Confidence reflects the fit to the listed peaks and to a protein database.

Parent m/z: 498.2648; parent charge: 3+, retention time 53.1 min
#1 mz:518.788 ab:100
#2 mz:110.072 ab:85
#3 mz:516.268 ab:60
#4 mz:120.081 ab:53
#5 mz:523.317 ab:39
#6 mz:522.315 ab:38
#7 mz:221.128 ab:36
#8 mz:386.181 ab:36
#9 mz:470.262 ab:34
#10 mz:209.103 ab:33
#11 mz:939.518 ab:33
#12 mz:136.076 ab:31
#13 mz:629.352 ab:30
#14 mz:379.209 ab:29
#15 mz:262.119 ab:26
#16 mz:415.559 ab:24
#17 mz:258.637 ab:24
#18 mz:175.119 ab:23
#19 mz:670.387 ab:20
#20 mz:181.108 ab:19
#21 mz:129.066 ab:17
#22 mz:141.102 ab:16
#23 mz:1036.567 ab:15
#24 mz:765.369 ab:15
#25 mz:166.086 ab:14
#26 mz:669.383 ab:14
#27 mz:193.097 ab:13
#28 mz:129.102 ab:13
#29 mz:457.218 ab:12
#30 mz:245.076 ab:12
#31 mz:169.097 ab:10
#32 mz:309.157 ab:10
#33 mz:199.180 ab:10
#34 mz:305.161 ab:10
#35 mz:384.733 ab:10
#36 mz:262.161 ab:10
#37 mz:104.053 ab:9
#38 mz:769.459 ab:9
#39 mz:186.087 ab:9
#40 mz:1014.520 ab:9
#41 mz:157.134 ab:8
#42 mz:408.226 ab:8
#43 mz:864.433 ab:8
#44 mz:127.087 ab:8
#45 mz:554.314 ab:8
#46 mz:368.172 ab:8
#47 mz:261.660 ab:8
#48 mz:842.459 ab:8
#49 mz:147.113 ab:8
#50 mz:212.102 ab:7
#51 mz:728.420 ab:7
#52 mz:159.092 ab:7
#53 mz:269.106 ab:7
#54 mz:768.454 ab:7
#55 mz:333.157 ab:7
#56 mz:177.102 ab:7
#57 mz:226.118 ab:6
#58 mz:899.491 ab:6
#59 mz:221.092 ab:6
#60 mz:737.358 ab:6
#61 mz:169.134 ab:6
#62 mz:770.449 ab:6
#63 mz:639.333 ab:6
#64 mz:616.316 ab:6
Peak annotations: 175.119 = y1+ +R; 379.209 = y3+ +FG; 516.268 = y4+ +H; 258.637 = y4++; 629.352 = y5+ +L; 728.420 = y6+ +V; 842.459 = y7+ +N; 939.518 = y8+ +P; 470.262 = y8++; 1036.567 = y9+ +P; 518.788 = y9++; 415.559 = y11+++ +HA; 386.181 = b3+ +TFH; 457.218 = b4+ +A; 765.369 = b7+ +PPN; 864.433 = b8+ +V; 368.172 = b3-H2O+; 221.128 = a2+; 141.102 = internal AP-CO; 169.097 = internal AP; 181.108 = internal HA-CO; 209.103 = internal HA; 212.102 = internal PN; 309.157 = internal PPN; 408.226 = internal PPNV; 110.072 = imm(H); 120.081 = imm(F)
Leading candidate: TFHAPPNVLHFGR, 0.99
Molecular formula: C70H101N21O16; Calculated monoisotopic mass: 1491.7735 Da; Error: -0.6 ppm; Matched intensity: 63%; Bond coverage: 10 of 12; Protein match: Methionine aminopeptidase (map, A1B3H7); Organism: Paracoccus denitrificans

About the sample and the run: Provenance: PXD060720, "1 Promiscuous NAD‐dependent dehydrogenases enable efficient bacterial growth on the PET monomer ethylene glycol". The biological source of the sample is Paracoccus denitrificans SD1. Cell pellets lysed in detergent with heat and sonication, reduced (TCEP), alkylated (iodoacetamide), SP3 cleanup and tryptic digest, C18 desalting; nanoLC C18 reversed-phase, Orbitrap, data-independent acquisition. The sample: material: cells. Peptides were produced with trypsin as the protease. The instrument in this experiment was Orbitrap Exploris 480; ions were fragmented by HCD.